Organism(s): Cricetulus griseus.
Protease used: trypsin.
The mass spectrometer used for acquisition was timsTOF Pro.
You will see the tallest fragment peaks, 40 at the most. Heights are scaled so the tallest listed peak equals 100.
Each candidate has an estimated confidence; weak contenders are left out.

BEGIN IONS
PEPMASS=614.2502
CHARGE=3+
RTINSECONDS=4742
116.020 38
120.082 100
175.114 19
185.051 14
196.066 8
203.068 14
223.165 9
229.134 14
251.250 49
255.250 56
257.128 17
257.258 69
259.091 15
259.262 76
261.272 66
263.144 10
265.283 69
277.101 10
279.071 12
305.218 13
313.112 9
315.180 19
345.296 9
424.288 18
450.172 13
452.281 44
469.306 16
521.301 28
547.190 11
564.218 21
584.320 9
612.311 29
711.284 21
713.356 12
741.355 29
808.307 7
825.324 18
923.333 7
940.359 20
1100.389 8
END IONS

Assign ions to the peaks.
  450.172 y3
  564.218 y4
  711.284 y5
  825.324 y6
  940.359 y7
  1100.389 y8
  452.281 b1
  612.311 b2
  741.355 b3
  547.190 y4-NH3
  808.307 y6-NH3
  923.333 y7-NH3
  424.288 a1
  584.320 a2
  713.356 a3
  120.082 imm(F)

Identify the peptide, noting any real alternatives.
[TMTpro]-FC[Carbamidomethyl]EC[Carbamidomethyl]DNFNC[Carbamidomethyl]DR
Match probability: 99%
Next best: -

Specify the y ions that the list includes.
y3, y4, y5, y6, y7 and y8.